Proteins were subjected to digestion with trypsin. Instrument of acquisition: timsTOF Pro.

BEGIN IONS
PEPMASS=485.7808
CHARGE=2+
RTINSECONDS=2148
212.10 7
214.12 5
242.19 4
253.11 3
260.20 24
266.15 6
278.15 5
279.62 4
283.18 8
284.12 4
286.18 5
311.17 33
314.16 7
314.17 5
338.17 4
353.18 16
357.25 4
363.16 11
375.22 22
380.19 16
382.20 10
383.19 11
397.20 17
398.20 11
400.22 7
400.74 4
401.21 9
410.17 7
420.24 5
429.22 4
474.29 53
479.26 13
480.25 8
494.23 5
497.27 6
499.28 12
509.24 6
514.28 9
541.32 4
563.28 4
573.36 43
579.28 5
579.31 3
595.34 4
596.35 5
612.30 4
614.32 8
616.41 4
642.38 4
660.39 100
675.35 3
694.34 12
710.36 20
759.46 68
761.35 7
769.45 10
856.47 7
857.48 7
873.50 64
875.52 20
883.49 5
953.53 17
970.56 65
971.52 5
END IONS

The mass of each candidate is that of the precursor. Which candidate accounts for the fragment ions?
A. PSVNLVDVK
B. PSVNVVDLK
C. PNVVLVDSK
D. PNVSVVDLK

D, that is, PNVSVVDLK.

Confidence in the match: 99%
Fragment assignments:
212.10: b2
214.12: NV internal
242.19: y2-18
260.20: y2
283.18: a3
311.17: b3
314.17: VVD internal
375.22: y3
380.19: b4-18
398.20: b4
400.22: NVSV internal
474.29: y4
479.26: b5-18
497.27: b5
573.36: y5
579.31: b6-17
642.38: y6-18
660.39: y6
694.34: b7-17
759.46: y7
856.47: y8-17
857.48: y8-17 iso1
873.50: y8
970.56: prec